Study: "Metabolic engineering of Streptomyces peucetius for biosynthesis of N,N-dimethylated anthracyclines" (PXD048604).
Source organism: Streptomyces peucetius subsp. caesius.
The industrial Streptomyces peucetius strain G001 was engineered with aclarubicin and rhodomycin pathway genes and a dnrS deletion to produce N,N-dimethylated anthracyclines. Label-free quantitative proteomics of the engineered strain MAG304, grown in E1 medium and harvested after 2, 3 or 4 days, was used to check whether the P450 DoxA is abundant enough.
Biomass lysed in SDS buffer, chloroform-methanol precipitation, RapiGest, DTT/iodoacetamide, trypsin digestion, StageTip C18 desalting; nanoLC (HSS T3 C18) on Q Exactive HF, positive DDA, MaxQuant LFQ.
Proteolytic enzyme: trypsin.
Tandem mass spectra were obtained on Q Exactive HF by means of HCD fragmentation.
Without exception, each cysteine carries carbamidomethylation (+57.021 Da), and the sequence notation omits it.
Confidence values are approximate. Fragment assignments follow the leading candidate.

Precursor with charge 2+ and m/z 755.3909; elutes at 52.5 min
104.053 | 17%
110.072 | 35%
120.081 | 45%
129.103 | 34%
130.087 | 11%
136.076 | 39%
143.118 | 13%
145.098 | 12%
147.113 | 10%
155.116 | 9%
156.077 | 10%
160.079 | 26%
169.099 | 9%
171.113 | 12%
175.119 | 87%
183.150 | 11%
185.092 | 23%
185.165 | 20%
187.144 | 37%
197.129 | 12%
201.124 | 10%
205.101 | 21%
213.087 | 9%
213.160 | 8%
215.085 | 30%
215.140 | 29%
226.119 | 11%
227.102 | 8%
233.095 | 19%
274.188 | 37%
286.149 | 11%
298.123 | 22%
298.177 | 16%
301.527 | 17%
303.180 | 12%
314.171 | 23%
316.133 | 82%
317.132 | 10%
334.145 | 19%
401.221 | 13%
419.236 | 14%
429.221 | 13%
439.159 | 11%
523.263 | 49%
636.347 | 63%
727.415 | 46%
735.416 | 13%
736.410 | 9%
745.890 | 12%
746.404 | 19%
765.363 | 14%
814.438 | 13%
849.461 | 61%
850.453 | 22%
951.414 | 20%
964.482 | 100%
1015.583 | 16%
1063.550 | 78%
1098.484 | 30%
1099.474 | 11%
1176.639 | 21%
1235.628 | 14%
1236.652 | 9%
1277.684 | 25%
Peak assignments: y1 = 175.119, y2 = 303.180, y4 = 523.263, y5 = 636.347, y6 = 735.416, y7 = 849.461, y8 = 964.482, y9 = 1063.550, y10 = 1176.639, y11 = 1277.684, b2 = 233.095, b3 = 334.145, y2-NH3 = 286.149, b2-H2O = 215.085, b3-H2O = 316.133, b4-H2O = 429.221, a2 = 205.101, int LG-CO = 143.118, int LG = 171.113, int LV-CO = 185.165, int TL-CO = 187.144, int TL-H2O = 197.129, int LV = 213.160, int TL = 215.140, imm(M) = 104.053, imm(Y) = 136.076
Suggested sequence: MTTLVDNVLGYQR
How sure: very strong, 99%
Mods: none
Chemical formula: C65H108N18O21S
Error: +1.0 ppm
Intensity explained: 57%
Bond coverage: 10 of 12
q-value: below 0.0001
Protein: PAS domain-containing protein (OGH68_18115, A0ABY6I872)
Location: 398-410
Neutral mass: 1508.767 Da
Residues whose order the peaks leave open: M1-T2, G10-Y11